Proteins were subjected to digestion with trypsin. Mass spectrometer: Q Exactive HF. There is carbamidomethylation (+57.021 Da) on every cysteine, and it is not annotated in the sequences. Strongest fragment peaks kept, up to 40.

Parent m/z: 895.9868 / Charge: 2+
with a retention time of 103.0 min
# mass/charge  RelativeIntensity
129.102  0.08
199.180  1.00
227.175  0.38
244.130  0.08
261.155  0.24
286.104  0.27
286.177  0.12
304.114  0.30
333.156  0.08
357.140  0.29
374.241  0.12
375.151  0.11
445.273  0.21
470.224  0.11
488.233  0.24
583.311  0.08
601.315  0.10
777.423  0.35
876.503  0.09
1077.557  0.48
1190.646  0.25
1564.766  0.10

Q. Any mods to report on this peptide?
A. No, there is none to report.

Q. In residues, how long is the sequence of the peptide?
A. Peptide length = 17 residues.

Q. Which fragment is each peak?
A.
199.180: a2
1077.557: y10
227.175: b2
777.423: y7
304.114: internal-SDT
286.104: internal-SDT-18
1190.646: y11
261.155: y2
445.273: y4
374.241: y3
286.177: internal-TAI
375.151: internal-SDTA
601.315: b6
1564.766: y15
876.503: y8
129.102: y1-18
244.130: y2-17
583.311: b6-18
333.156: internal-ANF

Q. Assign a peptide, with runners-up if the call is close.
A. LISDTAINSVANFALNK [0.99]